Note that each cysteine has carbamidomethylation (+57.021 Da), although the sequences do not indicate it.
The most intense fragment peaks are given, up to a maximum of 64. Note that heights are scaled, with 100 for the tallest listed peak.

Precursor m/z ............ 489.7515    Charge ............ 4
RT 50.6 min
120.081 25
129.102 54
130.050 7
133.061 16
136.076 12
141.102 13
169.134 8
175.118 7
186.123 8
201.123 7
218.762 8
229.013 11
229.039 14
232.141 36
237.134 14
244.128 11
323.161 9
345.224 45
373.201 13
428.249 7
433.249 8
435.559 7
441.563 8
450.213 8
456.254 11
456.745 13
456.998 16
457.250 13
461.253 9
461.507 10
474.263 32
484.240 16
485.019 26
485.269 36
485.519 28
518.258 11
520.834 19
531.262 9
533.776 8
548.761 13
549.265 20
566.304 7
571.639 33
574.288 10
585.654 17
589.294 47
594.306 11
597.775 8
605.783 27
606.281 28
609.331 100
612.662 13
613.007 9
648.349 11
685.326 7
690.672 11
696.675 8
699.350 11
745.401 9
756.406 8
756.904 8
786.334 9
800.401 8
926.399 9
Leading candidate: KEVAMDDHKLSLDELGR, 99%
PTMs: none | Molecular formula: C82H138N24O29S | Precursor error: -0.7 ppm | Intensity explained: 20% | Bond coverage: 9 of 16 | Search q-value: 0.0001 | Protein match: Sodium/potassium-transporting ATPase subunit alpha-2 (ATP1A2, P50993) | Residues: 35-51
Peak assignments:
175.118,y(1)
232.141,y(2)
345.224,y(3)
428.249,b(4)
456.254,y(4)-H2O
474.263,y(4)
589.294,y(5)
699.350,y(12) 2+
800.401,y(14) 2+
926.399,b(8)

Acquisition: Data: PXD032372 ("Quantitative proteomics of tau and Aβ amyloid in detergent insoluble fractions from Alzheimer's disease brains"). In terms of species, the sample is from Homo sapiens. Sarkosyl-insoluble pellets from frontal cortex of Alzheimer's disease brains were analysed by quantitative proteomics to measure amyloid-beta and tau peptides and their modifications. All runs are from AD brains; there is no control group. The sample: material: frontal cortex; clinical group: Alzheimer's disease. The peptides come from proteins digested with Lys-N. Spectra were acquired by HCD fragmentation; the instrument was Orbitrap Eclipse.